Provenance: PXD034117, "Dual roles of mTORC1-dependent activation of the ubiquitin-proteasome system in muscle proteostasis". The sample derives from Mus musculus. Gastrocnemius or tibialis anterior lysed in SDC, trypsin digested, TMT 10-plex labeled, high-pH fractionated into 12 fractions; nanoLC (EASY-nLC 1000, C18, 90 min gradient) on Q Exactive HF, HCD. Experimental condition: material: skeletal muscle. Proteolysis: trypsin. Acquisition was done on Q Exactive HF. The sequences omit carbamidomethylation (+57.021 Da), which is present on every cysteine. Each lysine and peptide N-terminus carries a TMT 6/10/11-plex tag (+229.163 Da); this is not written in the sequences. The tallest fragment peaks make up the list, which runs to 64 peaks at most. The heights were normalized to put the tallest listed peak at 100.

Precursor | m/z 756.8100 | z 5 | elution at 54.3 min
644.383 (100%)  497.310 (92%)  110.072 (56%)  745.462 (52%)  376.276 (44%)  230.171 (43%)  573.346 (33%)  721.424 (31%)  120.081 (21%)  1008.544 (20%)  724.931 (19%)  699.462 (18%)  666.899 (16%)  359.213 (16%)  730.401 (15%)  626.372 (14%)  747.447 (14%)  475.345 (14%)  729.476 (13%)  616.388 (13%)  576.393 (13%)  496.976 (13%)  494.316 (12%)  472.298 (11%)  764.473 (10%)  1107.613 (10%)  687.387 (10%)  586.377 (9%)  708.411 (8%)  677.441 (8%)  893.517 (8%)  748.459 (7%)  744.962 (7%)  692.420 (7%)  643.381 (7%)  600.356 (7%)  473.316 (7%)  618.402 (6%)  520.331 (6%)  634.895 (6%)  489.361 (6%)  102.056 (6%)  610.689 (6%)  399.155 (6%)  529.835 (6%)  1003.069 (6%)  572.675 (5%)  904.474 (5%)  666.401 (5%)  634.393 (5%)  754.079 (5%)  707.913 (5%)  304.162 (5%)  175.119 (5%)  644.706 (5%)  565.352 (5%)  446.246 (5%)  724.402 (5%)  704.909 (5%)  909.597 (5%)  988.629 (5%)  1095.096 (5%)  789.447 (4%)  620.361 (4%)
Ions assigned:
376.276  y_1 +K
475.345  y_2 +V
576.393  y_3 +T
677.441  y_4 +T
764.473  y_5 +S
893.517  y_6 +E
1008.544  y_7 +D
1107.613  y_8 +V
745.462  b_6 2+
497.310  b_6 3+
572.675  b_8 3+ +PE
610.689  b_9 3+ +N
687.387  b_11 3+ +TE
1095.096  b_12 2+ +E
730.401  b_12 3+
754.079  b_13 3+ +A
747.447  y_5-NH3
102.056  imm E
110.072  imm H
120.081  imm F
230.171  whole tag
Candidates, best first: {"WKKPFDPENTEEAEFHVDESTTVK": 0.99}
Modified residues: only the fixed ones; Molecular formula: C160[13C]16H267N35[15N]4O52; Precursor mass error: +7.2 ppm; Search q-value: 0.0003; Neutral mass: 3779.014 Da; Order taken from the database: W1-D6, P7-E8, T10-E11, E14-H16